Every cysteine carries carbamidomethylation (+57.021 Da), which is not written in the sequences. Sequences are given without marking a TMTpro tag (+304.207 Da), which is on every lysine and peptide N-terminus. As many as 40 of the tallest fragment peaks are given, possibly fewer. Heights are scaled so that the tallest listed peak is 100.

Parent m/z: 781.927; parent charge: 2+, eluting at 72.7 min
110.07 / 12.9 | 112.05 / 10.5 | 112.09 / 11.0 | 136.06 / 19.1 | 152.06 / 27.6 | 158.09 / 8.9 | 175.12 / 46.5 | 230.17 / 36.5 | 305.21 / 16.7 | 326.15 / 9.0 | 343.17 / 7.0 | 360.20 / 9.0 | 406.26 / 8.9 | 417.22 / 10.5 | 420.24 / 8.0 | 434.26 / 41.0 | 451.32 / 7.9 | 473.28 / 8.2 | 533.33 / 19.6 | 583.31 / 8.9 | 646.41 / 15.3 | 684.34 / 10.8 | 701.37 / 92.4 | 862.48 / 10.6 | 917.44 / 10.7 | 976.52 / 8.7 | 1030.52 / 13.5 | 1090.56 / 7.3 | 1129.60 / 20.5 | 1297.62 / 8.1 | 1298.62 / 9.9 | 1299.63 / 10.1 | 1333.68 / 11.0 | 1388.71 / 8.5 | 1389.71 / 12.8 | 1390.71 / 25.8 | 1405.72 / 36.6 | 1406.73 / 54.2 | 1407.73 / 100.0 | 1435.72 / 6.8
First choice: EVLTDNNLGQR
P(correct): 0.99
Modifications: only the fixed ones
Molecular formula: C59[13C]7H112N18[15N]2O23
Calculated mass: 1561.8385 Da
Bonds covered: 8 of 10
Marked peaks:
- 112.09: immonium R-NH3
- 158.09: y1-NH3
- 175.12: y1
- 305.21: intact tag
- 343.17: y3-NH3
- 360.20: y3
- 406.26: a1
- 434.26: b1
- 473.28: y4
- 533.33: b2
- 646.41: b3
- 684.34: y6-NH3
- 701.37: y6
- 862.48: b5
- 917.44: y8
- 976.52: b6
- 1030.52: y9
- 1090.56: b7
- 1129.60: y10

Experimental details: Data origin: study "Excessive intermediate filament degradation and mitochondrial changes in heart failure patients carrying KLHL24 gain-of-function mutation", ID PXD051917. Source species: Homo sapiens. Cleavage enzyme: trypsin. The instrument was Orbitrap Exploris 480, and the fragmentation method was HCD.